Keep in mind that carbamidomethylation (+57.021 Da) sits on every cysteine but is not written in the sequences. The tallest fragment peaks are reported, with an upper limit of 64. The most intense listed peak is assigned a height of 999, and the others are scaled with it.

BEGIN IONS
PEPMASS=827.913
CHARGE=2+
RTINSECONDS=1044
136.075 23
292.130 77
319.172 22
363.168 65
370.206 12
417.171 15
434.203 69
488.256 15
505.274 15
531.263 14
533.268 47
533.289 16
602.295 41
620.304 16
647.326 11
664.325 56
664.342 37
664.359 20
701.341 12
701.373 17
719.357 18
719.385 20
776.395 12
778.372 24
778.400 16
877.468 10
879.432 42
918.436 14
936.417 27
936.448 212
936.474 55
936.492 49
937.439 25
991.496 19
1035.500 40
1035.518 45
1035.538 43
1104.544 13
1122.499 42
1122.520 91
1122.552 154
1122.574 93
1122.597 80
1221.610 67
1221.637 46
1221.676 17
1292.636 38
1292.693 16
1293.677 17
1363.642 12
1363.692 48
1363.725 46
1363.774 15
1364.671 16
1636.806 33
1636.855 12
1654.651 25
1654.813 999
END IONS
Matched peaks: imm Y = 136.075; b(2) = 292.130; y(3) = 319.172; b(3) = 363.168; int(QAAV) = 370.206; b(4)-NH3 = 417.171; b(4) = 434.203; a(5) = 505.274; b(5) = 533.268; b(6)-H2O = 602.295; b(6) = 620.304; y(6)-NH3 = 647.326; y(6) = 664.342; b(7)-H2O = 701.373; b(7) = 719.385; b(8) = 776.395; y(7) = 778.372; y(8) = 879.432; y(9)-H2O = 918.436; y(9) = 936.448; y(9) isotope = 937.439; b(10) = 991.496; y(10) = 1035.518; y(11)-H2O = 1104.544; y(11) = 1122.552; y(12) = 1221.610; y(13) = 1292.636; y(14) = 1363.692; precursor = 1654.813
Peptide call: YQAAVSVGTNPTFSGR (confidence 99%)
Modifications: none; Formula: C72H111N21O24; Intensity explained: 70%; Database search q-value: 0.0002; Precursor neutral mass: 1653.811 Da; Order taken from the database: Y1-Q2, P11-F13, S14-R16

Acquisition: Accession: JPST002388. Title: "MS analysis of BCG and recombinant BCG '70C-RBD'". The study checks expression of a recombinant fusion protein (MPB70 C-terminal region with the SARS-CoV-2 spike receptor-binding domain) in Mycobacterium bovis BCG. Culture filtrate and cell lysate of parental BCG and recombinant BCG 70C-RBD were separated by SDS-PAGE, and bands near 40 and 60 kDa were analysed by LC-MS/MS. Sauton medium cultures; culture filtrate and cell lysate separated by SDS-PAGE; 40 and 60 kDa bands excised, reduced, alkylated, in-gel trypsin digestion; nanoLC on TripleTOF 5600+ in data-dependent mode. The sample was digested using trypsin. The spectra were recorded on TripleTOF 5600.